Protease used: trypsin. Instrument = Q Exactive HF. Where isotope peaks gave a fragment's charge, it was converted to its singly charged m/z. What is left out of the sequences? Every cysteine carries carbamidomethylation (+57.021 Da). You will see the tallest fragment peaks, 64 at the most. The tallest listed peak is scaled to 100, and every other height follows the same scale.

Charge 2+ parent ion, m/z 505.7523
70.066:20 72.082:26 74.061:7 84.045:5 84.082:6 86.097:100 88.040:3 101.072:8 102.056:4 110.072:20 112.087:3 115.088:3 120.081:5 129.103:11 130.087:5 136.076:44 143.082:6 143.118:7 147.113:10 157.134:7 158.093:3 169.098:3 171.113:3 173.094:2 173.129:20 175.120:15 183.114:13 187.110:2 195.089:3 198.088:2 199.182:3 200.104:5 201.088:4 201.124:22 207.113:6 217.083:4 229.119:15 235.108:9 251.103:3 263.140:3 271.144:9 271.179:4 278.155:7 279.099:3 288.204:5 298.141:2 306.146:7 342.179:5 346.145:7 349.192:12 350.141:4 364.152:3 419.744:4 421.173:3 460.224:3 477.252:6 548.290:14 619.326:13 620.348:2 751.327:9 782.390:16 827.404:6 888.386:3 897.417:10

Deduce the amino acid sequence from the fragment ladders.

A precursor at m/z 505.7523 with charge 2+ means a neutral mass of 1009.490 Da.

Beginning at water plus a proton (19.018), read the y ions from the C-terminus:
y1 147.113: +128.095 = K
y2 278.155: +131.042 = M
y3 349.192: +71.037 = A
y4 477.252: +128.060 = Q
y5 548.290: +71.038 = A
y6 619.326: +71.036 = A
y7 782.390: +163.064 = Y
y8 897.417: +115.027 = D
Going from the last y ion to the whole peptide (MH+): 113.08 = L/I

The peptide that matches is LDYAAQAMK, with a calculated mass of 1009.490 Da. Telling L from I takes more than these masses.

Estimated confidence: 99%
Peak labels: 84.045: imm(Q-NH3), 84.082: imm(K-NH3), 86.097: imm(L/I), 88.040: imm(D), 101.072: imm(Q), 115.088: internal AA-CO, 129.103: y1-H2O, 130.087: y1-NH3, 136.076: imm(Y), 143.082: internal AA, 147.113: y1, 200.104: internal AQ, 201.124: a2, 207.113: internal YA-CO, 229.119: b2, 235.108: internal YA, 251.103: internal DY-CO, 278.155: y2, 279.099: internal DY, 306.146: internal YAA, 342.179: internal AAQA, 349.192: y3, 421.173: internal DYAA, 460.224: y4-NH3, 477.252: y4, 548.290: y5, 619.326: y6, 782.390: y7, 897.417: y8